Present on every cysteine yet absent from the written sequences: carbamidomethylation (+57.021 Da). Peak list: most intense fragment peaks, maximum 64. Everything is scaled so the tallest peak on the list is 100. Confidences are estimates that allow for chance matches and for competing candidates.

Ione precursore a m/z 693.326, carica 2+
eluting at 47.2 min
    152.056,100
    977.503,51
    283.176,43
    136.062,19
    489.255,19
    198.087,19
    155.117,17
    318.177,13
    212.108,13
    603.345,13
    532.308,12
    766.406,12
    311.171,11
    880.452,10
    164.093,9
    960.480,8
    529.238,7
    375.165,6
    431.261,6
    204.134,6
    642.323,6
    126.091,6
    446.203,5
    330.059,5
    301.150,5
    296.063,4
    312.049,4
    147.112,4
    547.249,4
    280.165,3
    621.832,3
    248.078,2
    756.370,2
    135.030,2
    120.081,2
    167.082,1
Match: AGS[Phospho]LPNYATINGK
Reliability: 0.99
Not ruled out: n/a
Chemical formula: C57H93N16O22P; Intensity explained: 47%; Bonds covered: 10 of 12; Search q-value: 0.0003; Protein match: Tensin-1 (Tns1, E9Q0S6); Organism: Mus musculus; Neutral mass: 1384.637 Da; Residues the ladder does not order: A1-S3
Assigned peaks: 977.50 -> y(9), 489.26 -> y(9)^2, 198.09 -> b(3)-H3PO4, 318.18 -> y(3), 603.35 -> y(6), 532.31 -> y(5), 766.41 -> y(7), 311.17 -> b(4)-H3PO4, 880.45 -> y(8), 960.48 -> y(9)-NH3, 375.17 -> internal-PNY, 431.26 -> y(4), 204.13 -> y(2), 446.20 -> internal-PNYA, 301.15 -> y(3)-NH3, 296.06 -> b(3), 147.11 -> y(1), 547.25 -> internal-PNYAT, 756.37 -> b(8)-H3PO4

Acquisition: Biological source: Mus musculus. Recorded for this sample: strain: MMTV-PyMT tumour-derived cancer cells; material: cultured tumour epithelial cells; time: 2 days; extract: phosphopeptides (TiO2 enrichment). Protein cleavage by trypsin. Source instrument: Q Exactive.